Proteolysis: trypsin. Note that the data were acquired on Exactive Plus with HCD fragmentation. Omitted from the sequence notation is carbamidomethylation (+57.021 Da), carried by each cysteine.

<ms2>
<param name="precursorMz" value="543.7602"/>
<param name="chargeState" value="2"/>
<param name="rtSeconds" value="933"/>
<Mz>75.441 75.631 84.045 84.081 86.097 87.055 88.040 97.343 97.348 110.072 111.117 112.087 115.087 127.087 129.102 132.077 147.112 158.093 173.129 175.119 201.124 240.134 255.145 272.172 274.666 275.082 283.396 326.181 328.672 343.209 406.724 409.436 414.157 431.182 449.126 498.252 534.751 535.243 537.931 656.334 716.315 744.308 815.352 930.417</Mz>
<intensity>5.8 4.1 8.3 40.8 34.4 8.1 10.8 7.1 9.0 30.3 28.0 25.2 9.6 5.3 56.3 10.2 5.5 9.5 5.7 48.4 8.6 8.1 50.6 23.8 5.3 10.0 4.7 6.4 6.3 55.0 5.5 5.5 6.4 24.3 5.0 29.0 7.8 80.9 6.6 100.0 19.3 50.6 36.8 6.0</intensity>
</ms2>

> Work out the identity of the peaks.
{"y1 +R": 175.119, "y2 +P": 272.172, "y3 +A": 343.209, "y6 +PSE": 656.334, "y6++": 328.672, "y7++ +R": 406.724, "b2 +NC": 275.082, "b3 +R": 431.182, "b6 +PSE": 744.308, "b7 +A": 815.352, "y1-NH3": 158.093, "y2-NH3": 255.145, "y3-NH3": 326.181, "b3-NH3": 414.157, "a1": 87.055, "a6": 716.315, "precursor-H2O++": 534.751, "precursor-NH3++": 535.243, "immonium E-H2O": 84.045, "immonium R-NH3": 112.087}

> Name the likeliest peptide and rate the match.
1. NCRPSEAPR	firm

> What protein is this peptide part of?
Carbon monoxide dehydrogenase/acetyl-CoA synthase subunit beta (P27989), residues 10 to 18 (shared; other genes: 1).

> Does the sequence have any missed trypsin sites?
None.

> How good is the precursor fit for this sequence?
The deviation from the calculated m/z of 543.7591 is +2.0 ppm.

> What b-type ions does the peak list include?
b2, b3, b6 and b7.